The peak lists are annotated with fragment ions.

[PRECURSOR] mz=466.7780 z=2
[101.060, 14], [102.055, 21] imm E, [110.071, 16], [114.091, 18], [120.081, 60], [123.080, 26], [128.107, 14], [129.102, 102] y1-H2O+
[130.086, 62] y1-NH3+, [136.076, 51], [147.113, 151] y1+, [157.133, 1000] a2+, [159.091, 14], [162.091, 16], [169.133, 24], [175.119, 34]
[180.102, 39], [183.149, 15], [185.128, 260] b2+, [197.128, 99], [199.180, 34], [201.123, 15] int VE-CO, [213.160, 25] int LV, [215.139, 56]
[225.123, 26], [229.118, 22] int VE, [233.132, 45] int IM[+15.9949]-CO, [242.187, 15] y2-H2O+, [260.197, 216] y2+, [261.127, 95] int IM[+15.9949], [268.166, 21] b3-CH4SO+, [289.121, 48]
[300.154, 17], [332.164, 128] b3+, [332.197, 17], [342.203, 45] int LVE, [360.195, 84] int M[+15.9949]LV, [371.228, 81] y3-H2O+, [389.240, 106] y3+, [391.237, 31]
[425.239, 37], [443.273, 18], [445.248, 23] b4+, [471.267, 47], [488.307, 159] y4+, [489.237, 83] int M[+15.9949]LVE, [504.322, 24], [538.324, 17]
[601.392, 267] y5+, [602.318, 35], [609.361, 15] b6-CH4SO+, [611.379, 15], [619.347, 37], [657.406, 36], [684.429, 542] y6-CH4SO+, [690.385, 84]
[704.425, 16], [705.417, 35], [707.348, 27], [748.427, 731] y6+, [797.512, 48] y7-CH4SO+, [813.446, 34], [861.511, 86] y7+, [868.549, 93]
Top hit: AIM[+15.9949]LVELK
Est. probability: 99%
Alternative assignments: n/a
Modified residues: oxidation on M3
Molecular formula: C42H77N9O12S
Calculated mass: 931.5412 Da
Error: +0.2 ppm
Explained intensity: 78%
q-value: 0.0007
Observed mass: 931.541 Da
Order taken from the database: none

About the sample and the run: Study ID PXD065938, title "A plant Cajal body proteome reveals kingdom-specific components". Source species: Nicotiana benthamiana. The sample: material: leaf nuclear fractions and isolated Cajal bodies; extract: fluorescence-activated sorted nuclei and particles, crosslink reversed; method: label-free, Orbitrap Exploris 480, top20 HCD; pooled peak list. Digestion enzyme: trypsin. The software merged each recognised isotope cluster into one peak at charge 1.